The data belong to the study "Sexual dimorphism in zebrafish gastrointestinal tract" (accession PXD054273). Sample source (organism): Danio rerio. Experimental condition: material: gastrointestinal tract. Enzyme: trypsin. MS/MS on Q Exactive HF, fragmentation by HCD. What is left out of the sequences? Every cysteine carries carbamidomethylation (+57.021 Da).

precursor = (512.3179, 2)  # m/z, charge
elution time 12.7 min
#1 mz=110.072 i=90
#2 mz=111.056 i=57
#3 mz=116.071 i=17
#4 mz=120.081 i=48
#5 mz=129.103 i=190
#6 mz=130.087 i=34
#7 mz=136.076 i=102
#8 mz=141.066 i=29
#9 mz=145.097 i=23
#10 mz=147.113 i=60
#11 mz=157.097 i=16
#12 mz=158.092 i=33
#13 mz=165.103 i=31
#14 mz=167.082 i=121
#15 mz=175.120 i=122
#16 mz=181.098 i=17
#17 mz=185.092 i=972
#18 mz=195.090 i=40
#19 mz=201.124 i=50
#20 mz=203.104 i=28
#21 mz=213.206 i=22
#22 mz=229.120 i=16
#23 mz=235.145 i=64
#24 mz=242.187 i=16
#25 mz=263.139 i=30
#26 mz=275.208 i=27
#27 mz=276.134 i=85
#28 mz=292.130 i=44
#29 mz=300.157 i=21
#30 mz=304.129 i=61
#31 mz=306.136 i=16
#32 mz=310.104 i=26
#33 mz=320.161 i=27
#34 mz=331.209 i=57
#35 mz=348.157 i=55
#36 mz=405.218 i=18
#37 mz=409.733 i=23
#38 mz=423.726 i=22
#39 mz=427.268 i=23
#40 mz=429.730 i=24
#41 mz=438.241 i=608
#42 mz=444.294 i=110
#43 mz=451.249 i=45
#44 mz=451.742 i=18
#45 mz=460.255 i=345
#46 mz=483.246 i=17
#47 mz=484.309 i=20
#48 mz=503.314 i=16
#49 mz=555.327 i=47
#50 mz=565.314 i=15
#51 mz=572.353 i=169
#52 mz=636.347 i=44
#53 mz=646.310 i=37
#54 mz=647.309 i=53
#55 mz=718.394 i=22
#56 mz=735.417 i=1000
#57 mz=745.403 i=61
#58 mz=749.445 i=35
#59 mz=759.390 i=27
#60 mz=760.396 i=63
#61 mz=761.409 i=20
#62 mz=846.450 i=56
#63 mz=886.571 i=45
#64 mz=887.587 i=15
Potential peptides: {"HGVSLAALKK": 0.90}
Mass error: -2.4 ppm | Matched intensity: 11% | Bond coverage: 6 of 9 | Neutral mass: 1022.621 Da | Stretches of unproven order: V3-A6
Labelled peaks: 147.113 y1, 275.208 y2, 886.571 y9, 195.090 b2, 565.314 b6, 636.347 b7, 749.445 b8, 129.103 y1-H2O, 130.087 y1-NH3, 503.314 parent-H2O 2+, 110.072 imm. H